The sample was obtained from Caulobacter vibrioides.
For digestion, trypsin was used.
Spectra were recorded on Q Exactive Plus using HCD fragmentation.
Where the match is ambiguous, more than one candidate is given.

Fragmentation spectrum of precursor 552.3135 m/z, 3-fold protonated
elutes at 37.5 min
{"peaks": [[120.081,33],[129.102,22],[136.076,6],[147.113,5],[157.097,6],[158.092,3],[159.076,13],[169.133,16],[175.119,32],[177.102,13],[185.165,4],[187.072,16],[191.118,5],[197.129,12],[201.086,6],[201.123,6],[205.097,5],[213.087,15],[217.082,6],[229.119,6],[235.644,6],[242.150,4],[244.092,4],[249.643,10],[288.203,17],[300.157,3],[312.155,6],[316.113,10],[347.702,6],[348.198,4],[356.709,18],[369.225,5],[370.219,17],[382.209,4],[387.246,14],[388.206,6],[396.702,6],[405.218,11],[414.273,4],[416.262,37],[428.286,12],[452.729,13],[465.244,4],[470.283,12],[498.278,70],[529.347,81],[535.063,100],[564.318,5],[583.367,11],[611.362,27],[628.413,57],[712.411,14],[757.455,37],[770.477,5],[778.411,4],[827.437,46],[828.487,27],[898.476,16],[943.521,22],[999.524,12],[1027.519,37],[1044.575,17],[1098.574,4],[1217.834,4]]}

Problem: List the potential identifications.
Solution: RVNQLTDAEVLQIR (near certain)

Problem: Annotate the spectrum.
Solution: 120.081 b2-NH3^2 | 158.092 y1-NH3 | 159.076 int. DA-CO | 175.119 y1 | 177.102 b3-NH3^2 | 187.072 int. DA | 201.086 int. AE | 201.123 int. EV-CO | 217.082 int. TD | 229.119 int. EV | 242.150 int. QL | 249.643 b4^2 | 288.203 y2 | 300.157 int. AEV | 316.113 int. DAE | 347.702 b6-H2O^2 | 348.198 b6-NH3^2 | 356.709 b6^2 | 370.219 b3 | 405.218 b7-H2O^2 | 416.262 y3 | 470.283 a4 | 498.278 b4 | 529.347 y4 | 583.367 a5 | 611.362 b5 | 628.413 y5 | 712.411 b6 | 757.455 y6 | 827.437 b7 | 828.487 y7 | 898.476 b8 | 943.521 y8 | 999.524 a9 | 1027.519 b9 | 1044.575 y9

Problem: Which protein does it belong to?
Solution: Small ribosomal subunit protein uS13 (rpsM, B8H4F6), residues 44 to 57.